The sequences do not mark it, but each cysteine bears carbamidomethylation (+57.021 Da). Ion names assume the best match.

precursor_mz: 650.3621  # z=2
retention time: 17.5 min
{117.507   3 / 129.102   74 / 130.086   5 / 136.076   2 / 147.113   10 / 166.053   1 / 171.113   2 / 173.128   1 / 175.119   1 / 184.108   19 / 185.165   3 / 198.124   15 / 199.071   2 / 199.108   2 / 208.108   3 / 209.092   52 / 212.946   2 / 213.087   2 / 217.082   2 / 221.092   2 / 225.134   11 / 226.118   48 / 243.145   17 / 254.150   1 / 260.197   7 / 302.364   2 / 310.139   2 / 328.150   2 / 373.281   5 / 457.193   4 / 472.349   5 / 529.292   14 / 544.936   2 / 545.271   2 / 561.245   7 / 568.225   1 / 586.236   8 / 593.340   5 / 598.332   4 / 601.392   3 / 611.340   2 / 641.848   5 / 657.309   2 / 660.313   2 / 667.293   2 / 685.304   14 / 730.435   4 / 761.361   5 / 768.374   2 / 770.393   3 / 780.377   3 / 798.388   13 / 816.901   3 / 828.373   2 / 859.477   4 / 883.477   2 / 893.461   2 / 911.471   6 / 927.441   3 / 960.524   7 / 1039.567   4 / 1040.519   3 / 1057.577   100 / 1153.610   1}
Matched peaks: y9 (1057.58), y1-H2O (129.10), b2-NH3 (226.12), b2 (243.15), internal-PTEEEV (685.30), y9^2+ (529.29), b2-H2O (225.13), y1 (147.11), internal-PTEEE (586.24), y8 (960.52), y2 (260.20), y10^2+ (593.34), y3 (373.28), y1-NH3 (130.09), y4 (472.35), parent-NH3^2+ (641.85), y9-H2O (1039.57), y7 (859.48), y6 (730.44), internal-PTEE (457.19), y5 (601.39), b8 (927.44), b9 (1040.52), internal-PTE (328.15), b7 (828.37), internal-PT (199.11), internal-PTE-H2O (310.14), internal-PT-CO (171.11), b10 (1153.61)
Top candidate: NKPTEEEVLLK
Estimated confidence: almost certain
Competing matches: none in contention
Mods: none
Calculated monoisotopic mass: 1298.7082 Da
Mass error: +1.1 ppm
Bonds covered: 10 of 10
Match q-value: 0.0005
Measured neutral mass: 1298.710 Da
Residues the ladder does not order: none

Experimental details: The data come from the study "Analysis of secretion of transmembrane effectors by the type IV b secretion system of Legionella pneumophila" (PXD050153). Sample species: Legionella pneumophila. The digestion used trypsin. Acquired on Q Exactive with HCD.